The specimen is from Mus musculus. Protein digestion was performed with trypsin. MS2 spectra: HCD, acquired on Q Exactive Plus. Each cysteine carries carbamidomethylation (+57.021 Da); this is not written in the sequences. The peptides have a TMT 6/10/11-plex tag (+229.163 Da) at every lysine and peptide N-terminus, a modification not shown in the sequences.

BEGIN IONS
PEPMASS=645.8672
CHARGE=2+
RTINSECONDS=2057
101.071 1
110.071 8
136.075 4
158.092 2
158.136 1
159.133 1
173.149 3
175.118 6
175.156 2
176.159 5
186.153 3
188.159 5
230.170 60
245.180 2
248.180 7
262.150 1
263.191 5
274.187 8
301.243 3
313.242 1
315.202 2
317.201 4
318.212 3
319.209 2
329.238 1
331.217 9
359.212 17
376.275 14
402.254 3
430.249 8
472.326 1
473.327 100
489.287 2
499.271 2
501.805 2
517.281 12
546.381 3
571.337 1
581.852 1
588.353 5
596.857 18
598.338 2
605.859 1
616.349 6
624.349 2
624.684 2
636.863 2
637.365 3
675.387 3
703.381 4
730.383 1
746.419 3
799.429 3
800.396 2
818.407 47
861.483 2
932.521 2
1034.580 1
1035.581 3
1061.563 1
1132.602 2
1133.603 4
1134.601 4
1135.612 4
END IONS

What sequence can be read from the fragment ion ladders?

The 2+ precursor ion, m/z 645.8672, has neutral mass 1289.720 Da.

y series, C-terminal residue first, counted from water plus a proton (19.018):
y1 376.275: +357.257 = K(+229.16)
y2 473.327: +97.052 = P
y3 588.353: +115.026 = D
y4 675.387: +87.034 = S
y(n) 861.483: +186.096 = possibly W, or S + V (order not shown)
y(n) 932.521: +71.038 = A
Delta (MH+ - last y): 358.21 = E with the terminal +229.16

Starting from a proton (1.007), the b series reads from the N-terminus:
b1 359.212: +358.205 = E with the terminal +229.16
b2 430.249: +71.037 = A
b3 517.281: +87.032 = S
b4 616.349: +99.068 = V
b5 703.381: +87.032 = S
b6 818.407: +115.026 = D
Between the last b ion and the whole peptide (MH+ - H2O): 454.31 = possibly K(+229.16) + P (order not shown)

For the matched peptide, EASVSDPK, the calculated mass is 1289.723 Da.

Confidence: 99%
Peak labels: y2 at 473.327, cleaved tag at 230.170, b6 at 818.407, b1 at 359.212, y1 at 376.275, b3 at 517.281, a1 at 331.217, b2 at 430.249, b4 at 616.349, y3 at 588.353, b5 at 703.381, a2 at 402.254, y4 at 675.387, b6-H2O at 800.396, a3 at 489.287, b4-H2O at 598.338, y6 at 861.483, y7 at 932.521, parent-H2O++ at 636.863, b3-H2O at 499.271